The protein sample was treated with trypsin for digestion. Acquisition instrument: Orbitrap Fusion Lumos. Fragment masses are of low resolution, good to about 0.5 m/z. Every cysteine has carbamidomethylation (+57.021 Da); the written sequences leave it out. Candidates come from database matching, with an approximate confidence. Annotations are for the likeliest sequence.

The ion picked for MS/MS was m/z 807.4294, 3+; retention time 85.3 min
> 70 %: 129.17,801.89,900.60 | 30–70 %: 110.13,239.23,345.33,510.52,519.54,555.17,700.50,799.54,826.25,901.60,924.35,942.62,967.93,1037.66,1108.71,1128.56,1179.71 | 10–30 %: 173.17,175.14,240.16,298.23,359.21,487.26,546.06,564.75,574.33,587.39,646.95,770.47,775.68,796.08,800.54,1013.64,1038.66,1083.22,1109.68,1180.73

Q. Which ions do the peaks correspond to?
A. 175.14 (y1 +R), 345.33 (y3 +GL), 173.17 (y3(2+)), 587.39 (y5 +LE), 700.50 (y6 +I), 799.54 (y7 +V), 900.60 (y8 +T), 1037.66 (y9 +H), 519.54 (y9(2+)), 1108.71 (y10 +A), 555.17 (y10(2+)), 1179.71 (y11 +A), 646.95 (y12(2+) +I), 775.68 (y15(2+) +AAD), 826.25 (y16(2+) +T), 924.35 (y18(2+) +PV), 967.93 (y19(2+) +S), 129.17 (b2(2+) +KQ), 487.26 (b4 +DD), 574.33 (b5 +S), 770.47 (b7 +PV), 942.62 (b9 +TA), 1013.64 (b10 +A), 1128.56 (b11 +D), 564.75 (b11(2+)), 239.23 (b2-H2O), 110.13 (immonium H), 800.54 (y7+i), 901.60 (y8+i), 1109.68 (y10+i), 1180.73 (y11+i)

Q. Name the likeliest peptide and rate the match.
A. KQDDSPVTAADIAAHTVILEGLR 99%